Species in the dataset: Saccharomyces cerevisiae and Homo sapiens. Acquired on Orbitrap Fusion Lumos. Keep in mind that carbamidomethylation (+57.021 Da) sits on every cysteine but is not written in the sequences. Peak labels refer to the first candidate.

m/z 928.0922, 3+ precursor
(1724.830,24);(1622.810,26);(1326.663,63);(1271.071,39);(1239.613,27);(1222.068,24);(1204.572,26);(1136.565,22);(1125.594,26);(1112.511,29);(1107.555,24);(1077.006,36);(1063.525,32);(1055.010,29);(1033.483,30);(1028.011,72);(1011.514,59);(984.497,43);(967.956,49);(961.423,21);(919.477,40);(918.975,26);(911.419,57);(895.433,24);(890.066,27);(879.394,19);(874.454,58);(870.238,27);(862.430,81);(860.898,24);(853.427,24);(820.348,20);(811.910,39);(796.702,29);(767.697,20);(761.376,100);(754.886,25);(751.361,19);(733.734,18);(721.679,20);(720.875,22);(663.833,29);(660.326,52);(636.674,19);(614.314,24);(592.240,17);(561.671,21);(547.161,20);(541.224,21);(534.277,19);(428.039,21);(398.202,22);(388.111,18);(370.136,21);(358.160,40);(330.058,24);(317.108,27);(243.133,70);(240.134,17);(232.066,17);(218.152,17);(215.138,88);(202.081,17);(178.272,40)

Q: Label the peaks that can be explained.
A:
y6: 660.326
y7: 761.376
y8: 874.454
y9: 1011.514
y11: 1239.613
y12: 1326.663
y12^2: 663.833
y15^2: 860.898
y16^2: 911.419
y17^2: 967.956
y18^2: 1033.483
y19^2: 1077.006
y20^2: 1112.511
b2: 243.133
b3: 358.160
b9: 961.423
y10-17: 1107.555
y14-98^2: 754.886
y15-98: 1622.810
y15-98^2: 811.910
y16-98^2: 862.430
y17-98^2: 918.975
y18-98^2: 984.497
y19-98^2: 1028.011
y20-98^2: 1063.525
b5-18: 541.224
a2: 215.138
precursor-98^3: 895.433
int NS: 202.081
int DNS: 317.108
y17-98^2 isotope: 919.477

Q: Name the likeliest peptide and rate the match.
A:
1. LEDNSASMITNS[Phospho]ISDLHITGENNVK | 98%

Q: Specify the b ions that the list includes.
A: b2, b3 and b9.

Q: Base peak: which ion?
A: At m/z 761.376: y7, corresponding to the last 7 residues (TGENNVK), charge 1+.